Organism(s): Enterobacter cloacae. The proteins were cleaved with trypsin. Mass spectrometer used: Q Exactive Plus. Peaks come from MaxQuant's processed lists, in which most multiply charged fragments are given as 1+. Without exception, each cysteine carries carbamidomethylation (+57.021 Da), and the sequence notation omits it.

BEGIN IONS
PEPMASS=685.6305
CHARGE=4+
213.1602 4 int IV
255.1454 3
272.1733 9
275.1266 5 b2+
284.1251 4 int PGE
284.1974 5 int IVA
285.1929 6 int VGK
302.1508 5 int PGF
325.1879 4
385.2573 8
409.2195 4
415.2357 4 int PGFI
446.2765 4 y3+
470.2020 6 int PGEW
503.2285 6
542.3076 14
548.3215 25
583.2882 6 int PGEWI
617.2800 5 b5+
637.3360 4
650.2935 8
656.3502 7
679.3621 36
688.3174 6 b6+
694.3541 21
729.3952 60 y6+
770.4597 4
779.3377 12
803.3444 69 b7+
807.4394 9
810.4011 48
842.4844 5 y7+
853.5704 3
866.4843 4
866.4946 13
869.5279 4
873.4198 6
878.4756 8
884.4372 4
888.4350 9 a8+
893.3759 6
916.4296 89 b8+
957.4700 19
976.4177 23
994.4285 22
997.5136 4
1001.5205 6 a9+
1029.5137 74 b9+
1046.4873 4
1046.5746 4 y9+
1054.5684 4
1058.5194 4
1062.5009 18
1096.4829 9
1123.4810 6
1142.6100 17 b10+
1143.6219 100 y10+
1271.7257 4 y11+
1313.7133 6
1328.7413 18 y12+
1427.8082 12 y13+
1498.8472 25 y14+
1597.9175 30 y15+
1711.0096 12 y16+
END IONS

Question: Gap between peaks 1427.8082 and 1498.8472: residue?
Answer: Observed difference: 71.0390. Matching residue: alanine (A). Residue mass: 71.0371.

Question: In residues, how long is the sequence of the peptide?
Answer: Its length is 25 residues.

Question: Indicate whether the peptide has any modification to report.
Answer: The answer is no.

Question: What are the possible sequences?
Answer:
1) HHVENADLLIVAVGKPGFIPGEWIK | near certain

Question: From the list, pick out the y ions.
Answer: y3, y6, y7, y9, y10, y11, y12, y13, y14, y15 and y16.

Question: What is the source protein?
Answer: Bifunctional protein FolD (folD, A0A427KPL3), residues 198 to 222.

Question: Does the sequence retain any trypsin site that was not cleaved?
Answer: The peptide contains none.

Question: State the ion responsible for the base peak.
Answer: The peak at m/z 1143.6219 comes from y10+, that is, the last 10 residues (PGFIPGEWIK), charge 1+.